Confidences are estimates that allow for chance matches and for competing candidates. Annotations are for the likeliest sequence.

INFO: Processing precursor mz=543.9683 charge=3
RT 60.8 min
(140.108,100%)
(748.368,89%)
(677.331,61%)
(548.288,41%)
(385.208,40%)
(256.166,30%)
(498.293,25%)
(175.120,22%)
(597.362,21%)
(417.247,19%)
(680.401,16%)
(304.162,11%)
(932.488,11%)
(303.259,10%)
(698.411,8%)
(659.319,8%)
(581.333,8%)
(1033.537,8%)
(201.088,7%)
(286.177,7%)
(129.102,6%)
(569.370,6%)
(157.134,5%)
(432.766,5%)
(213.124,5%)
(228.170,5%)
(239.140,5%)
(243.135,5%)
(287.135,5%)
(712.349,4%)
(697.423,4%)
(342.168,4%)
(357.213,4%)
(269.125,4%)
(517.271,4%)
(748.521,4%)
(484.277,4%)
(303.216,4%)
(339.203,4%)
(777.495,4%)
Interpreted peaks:
175.120	y(1)
201.088	int. AE
228.170	a(2)
239.140	b(2)-NH3
243.135	int. EL
256.166	b(2)
286.177	int. TK[Propionyl]
287.135	y(2)-NH3
304.162	y(2)
357.213	a(3)
385.208	b(3)
417.247	y(3)
432.766	b(7)-H2O++
498.293	b(4)
517.271	y(8)++
548.288	y(4)
569.370	a(5)
597.362	b(5)
659.319	y(5)-H2O
677.331	y(5)
680.401	b(6)-H2O
698.411	b(6)
748.368	y(6)
932.488	y(7)
1033.537	y(8)
Possible peptides:
#1 AK[Propionyl]ELVTK[Propionyl]AEMLER, 90%
PTMs: propionylation on K2 and propionylation on K7
Chemical formula: C71H124N18O23S
Theoretical neutral mass: 1628.8807 Da
Protein match: Melanoma-associated antigen 4 (MAGEA4, P43358)
Protein's organism: Homo sapiens
Neutral mass: 1628.883 Da
Order taken from the database: A1-K2

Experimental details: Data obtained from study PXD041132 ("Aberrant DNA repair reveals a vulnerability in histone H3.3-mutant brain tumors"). Sample organism: Homo sapiens. Proteolytic enzyme: trypsin. Peptides were fragmented with HCD and the spectra were recorded on Q Exactive HF.